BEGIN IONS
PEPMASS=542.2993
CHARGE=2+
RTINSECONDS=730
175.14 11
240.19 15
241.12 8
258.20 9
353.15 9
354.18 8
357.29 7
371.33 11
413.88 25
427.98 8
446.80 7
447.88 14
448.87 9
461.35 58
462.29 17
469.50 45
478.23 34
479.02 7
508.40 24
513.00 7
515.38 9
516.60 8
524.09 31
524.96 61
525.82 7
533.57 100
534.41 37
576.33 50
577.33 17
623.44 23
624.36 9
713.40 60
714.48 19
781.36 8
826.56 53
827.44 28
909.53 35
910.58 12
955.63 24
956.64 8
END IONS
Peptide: KEIHDSAKR
Confidence: 99%
Calculated monoisotopic mass: 1082.5833 Da
Intensity explained: 71%
Source protein: Biotin-dependent acyl-coenzyme A carboxylase alpha3 subunit (accA3, P96890)
Taxon: Mycobacterium tuberculosis
Precursor neutral mass: 1082.584 Da
Residues whose order the peaks leave open: S6-A7
Fragment matches: [(533.57, "precursor-H2O++"), (713.40, "y6"), (461.35, "y4"), (826.56, "y7"), (576.33, "y5"), (909.53, "b8"), (478.23, "y8++"), (827.44, "y7 isotope"), (413.88, "y7++"), (508.40, "b4"), (955.63, "y8"), (623.44, "b5"), (714.48, "y6 isotope"), (462.29, "y4 isotope"), (577.33, "y5 isotope"), (240.19, "b2-H2O"), (910.58, "b8 isotope"), (371.33, "b3"), (175.14, "y1"), (353.15, "b3-H2O"), (624.36, "b5 isotope"), (258.20, "b2"), (781.36, "b7"), (956.64, "y8 isotope")]

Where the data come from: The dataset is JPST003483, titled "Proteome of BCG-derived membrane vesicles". Species of origin: Mycobacterium tuberculosis variant bovis BCG. Recorded for this sample: strain: BCG; material: membrane vesicles; extract: SDS-PAGE in-gel tryptic digest. Protein digestion was performed with trypsin. Tandem mass spectra were obtained on LTQ Orbitrap Velos Pro. The fragment scans are low resolution (about ±0.5 m/z).